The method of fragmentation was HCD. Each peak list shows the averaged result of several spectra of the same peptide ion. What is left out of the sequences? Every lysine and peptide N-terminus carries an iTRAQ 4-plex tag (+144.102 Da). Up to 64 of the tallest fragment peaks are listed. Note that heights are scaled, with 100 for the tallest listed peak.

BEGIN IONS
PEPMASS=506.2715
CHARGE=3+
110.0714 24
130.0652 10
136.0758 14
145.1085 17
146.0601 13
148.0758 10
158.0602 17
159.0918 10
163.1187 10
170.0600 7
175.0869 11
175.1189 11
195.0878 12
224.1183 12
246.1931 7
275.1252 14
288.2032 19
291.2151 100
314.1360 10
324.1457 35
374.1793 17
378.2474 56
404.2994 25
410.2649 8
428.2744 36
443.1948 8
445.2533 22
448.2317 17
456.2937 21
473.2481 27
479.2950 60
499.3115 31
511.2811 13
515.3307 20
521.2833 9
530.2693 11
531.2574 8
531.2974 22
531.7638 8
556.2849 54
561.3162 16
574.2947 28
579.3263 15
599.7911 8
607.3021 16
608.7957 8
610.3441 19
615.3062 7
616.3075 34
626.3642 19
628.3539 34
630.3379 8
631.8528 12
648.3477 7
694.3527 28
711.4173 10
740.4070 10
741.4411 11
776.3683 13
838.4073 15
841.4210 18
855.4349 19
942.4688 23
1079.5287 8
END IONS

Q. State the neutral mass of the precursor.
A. 1515.793 Da, the result of (m/z minus 1.00728) times 3.

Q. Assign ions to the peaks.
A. y1 = 291.22 | y2 = 428.27 | y3 = 499.31 | y4 = 628.35 | y5 = 741.44 | b3 = 374.18 | b4 = 473.25 | b5 = 574.29 | b6 = 776.37 | y2-18 = 410.26 | y4-18 = 610.34 | b5-18 = 556.28 | a4 = 445.25 | imm H = 110.07 | imm W = 159.09 | tag ion = 145.11

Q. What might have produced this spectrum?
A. DGGVTW(ox)IEAHK
Posterior probability: 0.99

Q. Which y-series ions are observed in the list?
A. y1, y2, y3, y4 and y5.

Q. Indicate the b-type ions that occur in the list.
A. b3, b4, b5 and b6.

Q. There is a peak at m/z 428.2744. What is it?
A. At m/z 428.2744 the ion is y2, which denotes the last 2 residues (HK), charge 1+.